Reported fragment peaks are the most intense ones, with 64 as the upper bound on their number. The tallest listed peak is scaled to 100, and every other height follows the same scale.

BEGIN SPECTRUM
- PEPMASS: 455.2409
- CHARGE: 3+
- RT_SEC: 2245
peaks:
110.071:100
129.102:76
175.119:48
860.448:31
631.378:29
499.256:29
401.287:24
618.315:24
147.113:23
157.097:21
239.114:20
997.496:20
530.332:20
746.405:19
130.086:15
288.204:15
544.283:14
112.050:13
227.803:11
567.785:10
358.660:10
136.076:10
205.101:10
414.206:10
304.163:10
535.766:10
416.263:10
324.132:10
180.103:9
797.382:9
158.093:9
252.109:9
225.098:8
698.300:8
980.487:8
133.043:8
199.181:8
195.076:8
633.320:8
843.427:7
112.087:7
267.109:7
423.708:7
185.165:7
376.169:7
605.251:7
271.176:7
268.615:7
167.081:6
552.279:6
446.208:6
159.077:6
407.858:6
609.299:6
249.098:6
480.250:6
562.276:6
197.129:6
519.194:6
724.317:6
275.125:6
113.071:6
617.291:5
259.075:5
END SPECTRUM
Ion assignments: 175.119 y1 +R, 288.204 y2 +I, 401.287 y3 +L, 530.332 y4 +E, 631.378 y5 +T, 746.405 y6 +D, 860.448 y7 +N, 997.496 y8 +H, 499.256 y8++, 567.785 y9++ +H, 618.315 b5, 158.093 y1-NH3, 271.176 y2-NH3, 843.427 y7-NH3, 980.487 y8-NH3, 609.299 y10-H2O++, 358.660 b6-NH3++, 239.114 int(TH), 252.109 int(HN), 275.125 int(HH), 110.071 imm(H), 112.087 imm(R-NH3)
Top hit: KTHHNDTELIR (99%)
Modified residues: none | Molecular formula: C57H94N20O19 | Explained intensity: 52% | Bond coverage: 9 of 10 | Protein: GMP synthase [glutamine-hydrolyzing] (Gmps, Q3THK7) | Observed mass: 1362.701 Da | Peptide ends: one end was not made by the enzyme | Order taken from the database: K1-T2

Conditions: Taxonomy: Mus musculus. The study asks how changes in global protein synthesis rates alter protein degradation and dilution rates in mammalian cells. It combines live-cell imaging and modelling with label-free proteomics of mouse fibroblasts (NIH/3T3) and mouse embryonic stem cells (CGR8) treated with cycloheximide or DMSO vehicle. The digestion used trypsin. Instrument: Orbitrap Exploris 480, HCD.